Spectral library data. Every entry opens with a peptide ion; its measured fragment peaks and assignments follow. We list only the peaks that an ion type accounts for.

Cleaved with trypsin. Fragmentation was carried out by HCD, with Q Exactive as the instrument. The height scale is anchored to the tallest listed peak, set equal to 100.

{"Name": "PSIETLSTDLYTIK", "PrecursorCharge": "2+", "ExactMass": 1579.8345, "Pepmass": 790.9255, "mass_to_charge": [129.10,130.09,136.08,147.11,157.10,167.08,185.09,280.17,298.18,427.22,940.50,1053.57,1154.62,1283.67], "height": [49,41,75,100,26,29,61,26,26,29,61,35,48,61], "annotation": ["y1-H2O","y1-NH3","Imm-Y","y1","a2","b2-H2O","b2","b3-H2O","b3","b4","y8","y9","y10","y11"]}
Confidence: firm

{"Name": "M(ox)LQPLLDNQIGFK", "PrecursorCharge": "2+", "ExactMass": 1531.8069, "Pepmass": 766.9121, "mass_to_charge": [101.07,104.05,120.08,129.10,130.09,147.11,197.13,233.13,261.13,325.19,339.20,351.20,389.19,627.85,628.35,706.39,821.42,934.49,1127.60,1144.64,1255.66], "height": [48,5,27,18,15,28,9,32,28,21,9,13,56,11,11,10,19,11,8,100,12], "annotation": ["Imm-Q","Imm-M","Imm-F","y1-H2O","y1-NH3","y1","b2-CH4SO","a2","b2","b3-CH4SO","LQP internal","y3","b3","y11-H2O(2+)","y11-NH3(2+)","y6","y7","y8","y10-NH3","y10","y11-NH3"]}
Confidence: firm

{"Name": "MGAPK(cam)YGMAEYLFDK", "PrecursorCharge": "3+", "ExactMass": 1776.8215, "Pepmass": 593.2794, "mass_to_charge": [102.06,104.05,120.08,129.10,130.09,136.08,141.10,147.11,161.07,169.10,189.07,226.12,249.16,260.11,262.14,277.15,283.18,409.21,446.24,522.29,634.31,685.36,705.35,711.34,759.87,762.36,795.38,814.40,823.90,824.40,885.44,1016.47,1073.50,1236.56], "height": [11,100,43,23,16,54,13,33,14,10,68,7,15,22,34,7,42,49,7,23,7,27,8,17,90,12,8,18,20,24,24,7,33,39], "annotation": ["Imm-E","Imm-M","Imm-F","y1-H2O","y1-NH3","Imm-Y","AP-CO internal","y1","a2","AP internal","b2","GAP internal","YL-CO internal","b3","y2","YL internal","PK(cam) internal","y3","PK(cam)Y internal","y4","PK(cam)YGM internal","y5","b6","y11(2+)","y12(2+)","b7","y13(2+)","y6","y14(2+)","y14(2+) 13C","y7","y8","y9","y10"]}
Confidence: good